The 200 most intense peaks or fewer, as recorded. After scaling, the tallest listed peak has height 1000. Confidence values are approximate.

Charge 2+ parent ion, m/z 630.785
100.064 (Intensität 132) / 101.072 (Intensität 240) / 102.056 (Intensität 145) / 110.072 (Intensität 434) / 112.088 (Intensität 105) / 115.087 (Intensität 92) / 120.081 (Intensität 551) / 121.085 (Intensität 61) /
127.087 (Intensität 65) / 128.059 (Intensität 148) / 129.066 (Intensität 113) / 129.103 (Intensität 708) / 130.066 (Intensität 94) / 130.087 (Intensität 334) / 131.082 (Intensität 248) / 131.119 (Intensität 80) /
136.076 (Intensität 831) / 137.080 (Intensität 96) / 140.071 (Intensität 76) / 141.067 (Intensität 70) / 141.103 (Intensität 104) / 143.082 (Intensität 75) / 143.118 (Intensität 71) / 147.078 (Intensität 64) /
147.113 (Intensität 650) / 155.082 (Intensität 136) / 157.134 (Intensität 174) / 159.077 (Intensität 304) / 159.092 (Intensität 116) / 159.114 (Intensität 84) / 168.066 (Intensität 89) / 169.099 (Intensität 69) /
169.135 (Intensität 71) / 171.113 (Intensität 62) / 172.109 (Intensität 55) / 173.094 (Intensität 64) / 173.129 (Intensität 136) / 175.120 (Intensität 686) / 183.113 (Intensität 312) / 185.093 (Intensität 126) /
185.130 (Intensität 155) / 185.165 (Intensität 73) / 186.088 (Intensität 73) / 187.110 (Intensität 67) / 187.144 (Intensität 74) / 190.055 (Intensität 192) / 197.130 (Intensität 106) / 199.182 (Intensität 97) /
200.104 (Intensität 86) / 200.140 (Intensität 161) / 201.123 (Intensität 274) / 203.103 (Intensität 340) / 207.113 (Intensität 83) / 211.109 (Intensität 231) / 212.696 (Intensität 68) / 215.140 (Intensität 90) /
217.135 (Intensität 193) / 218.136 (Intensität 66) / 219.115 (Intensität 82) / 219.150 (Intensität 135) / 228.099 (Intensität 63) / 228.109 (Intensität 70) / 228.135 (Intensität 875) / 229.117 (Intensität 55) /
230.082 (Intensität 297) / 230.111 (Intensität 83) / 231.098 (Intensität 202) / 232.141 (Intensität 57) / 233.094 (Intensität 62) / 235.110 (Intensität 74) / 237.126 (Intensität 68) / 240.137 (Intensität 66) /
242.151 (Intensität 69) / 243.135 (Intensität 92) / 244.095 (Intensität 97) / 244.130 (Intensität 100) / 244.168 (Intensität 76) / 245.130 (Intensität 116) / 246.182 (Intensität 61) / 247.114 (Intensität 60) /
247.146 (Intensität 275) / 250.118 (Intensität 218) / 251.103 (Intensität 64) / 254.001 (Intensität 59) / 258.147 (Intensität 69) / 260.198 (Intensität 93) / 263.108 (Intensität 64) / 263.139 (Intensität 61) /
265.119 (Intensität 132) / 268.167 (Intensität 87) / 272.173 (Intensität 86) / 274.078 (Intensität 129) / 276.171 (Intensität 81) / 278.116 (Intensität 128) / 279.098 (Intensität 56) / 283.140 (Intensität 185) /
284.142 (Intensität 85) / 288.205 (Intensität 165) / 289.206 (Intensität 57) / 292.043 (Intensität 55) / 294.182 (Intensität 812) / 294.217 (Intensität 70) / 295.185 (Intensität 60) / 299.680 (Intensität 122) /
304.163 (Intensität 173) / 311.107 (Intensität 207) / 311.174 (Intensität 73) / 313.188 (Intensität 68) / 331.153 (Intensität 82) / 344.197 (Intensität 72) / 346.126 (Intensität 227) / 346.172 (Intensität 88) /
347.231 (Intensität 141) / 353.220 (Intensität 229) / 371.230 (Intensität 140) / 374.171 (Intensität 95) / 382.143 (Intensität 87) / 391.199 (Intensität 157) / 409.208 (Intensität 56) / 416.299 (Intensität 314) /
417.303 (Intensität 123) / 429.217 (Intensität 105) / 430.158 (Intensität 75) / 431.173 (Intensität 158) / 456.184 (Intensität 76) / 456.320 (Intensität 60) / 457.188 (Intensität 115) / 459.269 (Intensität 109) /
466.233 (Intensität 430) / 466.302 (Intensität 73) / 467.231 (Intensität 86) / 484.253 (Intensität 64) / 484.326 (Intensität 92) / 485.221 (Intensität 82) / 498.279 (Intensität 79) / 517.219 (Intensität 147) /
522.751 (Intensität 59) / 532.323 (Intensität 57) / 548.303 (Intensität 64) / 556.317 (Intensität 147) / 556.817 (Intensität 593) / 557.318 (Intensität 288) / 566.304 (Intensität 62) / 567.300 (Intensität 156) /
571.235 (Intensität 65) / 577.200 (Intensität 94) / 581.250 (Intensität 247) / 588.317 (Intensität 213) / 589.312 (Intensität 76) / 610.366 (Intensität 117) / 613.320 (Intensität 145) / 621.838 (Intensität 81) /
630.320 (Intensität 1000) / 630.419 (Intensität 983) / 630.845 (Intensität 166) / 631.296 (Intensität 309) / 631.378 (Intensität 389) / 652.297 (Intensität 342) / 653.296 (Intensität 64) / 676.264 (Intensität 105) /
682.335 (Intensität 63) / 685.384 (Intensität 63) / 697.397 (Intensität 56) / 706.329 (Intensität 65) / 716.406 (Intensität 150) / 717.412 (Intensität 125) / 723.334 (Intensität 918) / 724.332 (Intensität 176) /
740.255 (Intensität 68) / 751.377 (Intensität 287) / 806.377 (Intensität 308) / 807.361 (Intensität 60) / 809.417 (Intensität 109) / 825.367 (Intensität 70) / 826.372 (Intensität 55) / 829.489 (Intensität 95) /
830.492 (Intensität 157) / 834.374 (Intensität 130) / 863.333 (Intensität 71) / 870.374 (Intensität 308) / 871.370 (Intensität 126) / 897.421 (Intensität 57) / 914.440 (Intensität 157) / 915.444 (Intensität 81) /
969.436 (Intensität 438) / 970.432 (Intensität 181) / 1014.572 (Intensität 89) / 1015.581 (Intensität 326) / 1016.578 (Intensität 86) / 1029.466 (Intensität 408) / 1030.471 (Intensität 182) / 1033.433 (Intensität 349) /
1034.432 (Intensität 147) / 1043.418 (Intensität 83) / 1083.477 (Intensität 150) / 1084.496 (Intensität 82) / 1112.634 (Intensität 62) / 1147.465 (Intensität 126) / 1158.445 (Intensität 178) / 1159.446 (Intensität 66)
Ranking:
#1 INYM(ox)AADGDFK 99%
Explained intensity: 30% | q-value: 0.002 | From protein: Galectin-1 (LGALS1, P09382) | Position in protein: 118-128 | Organism: Homo sapiens | Cleavage: one end was not made by the enzyme | Stretches of unproven order: I1-N2, A6-D7
Interpreted peaks: 120.081 [F immonium], 121.085 [F immonium iso1], 129.103 [y1-H2O], 130.087 [y1-NH3], 136.076 [Y immonium], 137.080 [Y immonium iso1], 147.113 [y1], 200.140 [a2], 211.109 [b2-NH3], 228.135 [b2], 244.095 [int(ADG)], 276.171 [y2-H2O], 294.182 [y2], 295.185 [y2 iso1], 374.171 [b3-NH3], 382.143 [int(YM(ox)A)], 391.199 [b3], 409.208 [y3], 466.233 [y4], 485.221 [y9-CH4SO++], 517.219 [y9++], 652.297 [y6], 653.296 [y6 iso1], 723.334 [y7], 724.332 [y7 iso1], 870.374 [y8], 871.370 [y8 iso1], 969.436 [y9-CH4SO], 970.432 [y9-CH4SO iso1], 1033.433 [y9], 1034.432 [y9 iso1], 1083.477 [y10-CH4SO]

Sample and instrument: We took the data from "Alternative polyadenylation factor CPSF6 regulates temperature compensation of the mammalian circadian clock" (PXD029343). Sample organism: Homo sapiens. Sample details: strain: U-2 OS; material: cells. Proteins were subjected to digestion with trypsin. For these measurements the instrument was Q Exactive HF and fragmentation was done by HCD.